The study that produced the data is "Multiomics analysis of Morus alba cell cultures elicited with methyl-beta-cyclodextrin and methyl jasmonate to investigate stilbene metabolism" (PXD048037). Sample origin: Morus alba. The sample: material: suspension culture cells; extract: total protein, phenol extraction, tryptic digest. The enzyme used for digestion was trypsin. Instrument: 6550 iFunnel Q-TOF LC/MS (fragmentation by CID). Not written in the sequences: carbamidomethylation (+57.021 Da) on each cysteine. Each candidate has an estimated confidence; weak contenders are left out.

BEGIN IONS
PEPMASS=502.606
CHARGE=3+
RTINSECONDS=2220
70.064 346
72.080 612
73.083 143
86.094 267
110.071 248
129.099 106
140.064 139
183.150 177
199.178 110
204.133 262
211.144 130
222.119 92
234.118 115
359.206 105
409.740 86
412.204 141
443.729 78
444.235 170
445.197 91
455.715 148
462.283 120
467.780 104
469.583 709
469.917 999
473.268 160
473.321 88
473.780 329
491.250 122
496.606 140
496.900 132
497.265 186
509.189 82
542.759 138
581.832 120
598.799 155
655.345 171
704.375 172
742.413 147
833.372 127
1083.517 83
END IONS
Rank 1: VPIIIHNESEQAR, probability 90%
Calculated mass: 1504.7998 Da
Intensity explained: 49%
Backbone bonds with an ion: 5 of 12
Protein match: phosphoglycerate mutase (2,3-diphosphoglycerate-dependent) (L484_021546, W9S0M8)
Position in protein: 166-178
Residues the ladder does not order: I5-H6, N7-R13
Fragment annotation: 469.917 [y12+++ iso1], 469.583 [y12+++], 72.080 [imm V], 70.064 [imm P], 86.094 [imm L/I], 110.071 [imm H], 655.345 [y11++], 598.799 [y10++], 496.606 [prec-H2O+++], 833.372 [y7], 1083.517 [y9]